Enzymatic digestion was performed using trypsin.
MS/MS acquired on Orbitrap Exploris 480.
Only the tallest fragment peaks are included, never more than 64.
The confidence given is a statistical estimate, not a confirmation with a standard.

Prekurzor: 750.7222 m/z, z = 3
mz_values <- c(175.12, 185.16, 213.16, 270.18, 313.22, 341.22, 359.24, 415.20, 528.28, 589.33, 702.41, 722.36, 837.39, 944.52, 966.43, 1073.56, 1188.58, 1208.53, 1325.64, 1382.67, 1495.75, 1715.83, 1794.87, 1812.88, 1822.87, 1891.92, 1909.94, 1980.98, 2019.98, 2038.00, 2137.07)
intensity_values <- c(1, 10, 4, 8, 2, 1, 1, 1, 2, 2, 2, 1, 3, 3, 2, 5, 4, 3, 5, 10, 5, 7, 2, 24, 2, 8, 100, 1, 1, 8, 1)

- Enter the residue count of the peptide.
  Residue count: 22.

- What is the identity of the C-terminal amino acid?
  Arginine, written R.

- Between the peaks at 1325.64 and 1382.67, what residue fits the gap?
  The interval measures 57.03 and matches glycine (G), residue mass 57.02.

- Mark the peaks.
  m/z 175.12: y1
m/z 185.16: a2
m/z 213.16: b2
m/z 270.18: b3
m/z 313.22: a4
m/z 341.22: b4
m/z 359.24: y3
m/z 415.20: internal PPGY
m/z 528.28: y10-H2O^2
m/z 589.33: y5
m/z 702.41: y6
m/z 944.52: y9
m/z 1073.56: y10
m/z 1188.58: y11
m/z 1325.64: y12
m/z 1382.67: y13
m/z 1495.75: y14
m/z 1715.83: y16
m/z 1794.87: y17-H2O
m/z 1812.88: y17
m/z 1891.92: b19
m/z 1909.94: y18
m/z 1980.98: y19
m/z 2019.98: y20-H2O
m/z 2038.00: y20
m/z 2137.07: y21

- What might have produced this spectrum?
  LVGAPPGYIGHDEGGQLTEAIR (very strong)

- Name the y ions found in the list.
  y1, y3, y5, y6, y9, y10, y11, y12, y13, y14, y16, y17, y18, y19, y20 and y21.

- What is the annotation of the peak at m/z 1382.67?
  That's y13 at m/z 1382.67, in other words the last 13 residues (GHDEGGQLTEAIR), charge 1+.

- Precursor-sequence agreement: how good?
  Error +0.3 ppm vs. calculated m/z 750.7220.

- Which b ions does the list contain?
  b2, b3, b4 and b19.